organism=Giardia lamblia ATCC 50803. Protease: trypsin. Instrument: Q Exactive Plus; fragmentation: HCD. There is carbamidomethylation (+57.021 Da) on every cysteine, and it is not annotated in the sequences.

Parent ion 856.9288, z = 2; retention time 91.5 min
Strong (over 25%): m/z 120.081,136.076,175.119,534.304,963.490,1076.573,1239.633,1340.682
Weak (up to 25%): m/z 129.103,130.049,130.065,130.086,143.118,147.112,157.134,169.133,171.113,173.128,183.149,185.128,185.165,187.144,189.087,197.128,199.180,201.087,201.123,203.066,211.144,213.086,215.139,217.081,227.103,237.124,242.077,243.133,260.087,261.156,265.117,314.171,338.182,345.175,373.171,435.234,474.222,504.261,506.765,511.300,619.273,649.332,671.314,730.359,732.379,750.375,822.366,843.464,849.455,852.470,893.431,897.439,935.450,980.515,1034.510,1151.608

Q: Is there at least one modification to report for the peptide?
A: No modification to report.

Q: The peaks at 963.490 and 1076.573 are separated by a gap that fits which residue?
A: The residue mass of leucine or isoleucine (L/I) is 113.084, which matches the gap of 113.083.

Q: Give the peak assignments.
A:
136.076	Y immonium
143.118	int GI-CO
169.133	int PV-CO
171.113	int GI
173.128	int SL-CO
175.119	y1
187.144	int IT-CO
197.128	int PV
201.123	int SL
203.066	b2
213.086	int DP
215.139	int IT
237.124	int TY-CO
242.077	b3-H2O
260.087	b3
265.117	int TY
338.182	y2
345.175	a4
373.171	b4
474.222	b5
534.304	y4
619.273	b6-H2O
649.332	y5
750.375	b7
849.455	y7
963.490	y8
1076.573	y9
1239.633	y10
1340.682	y11

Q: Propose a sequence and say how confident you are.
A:
* DSGITYLNSLDPVYR (firm)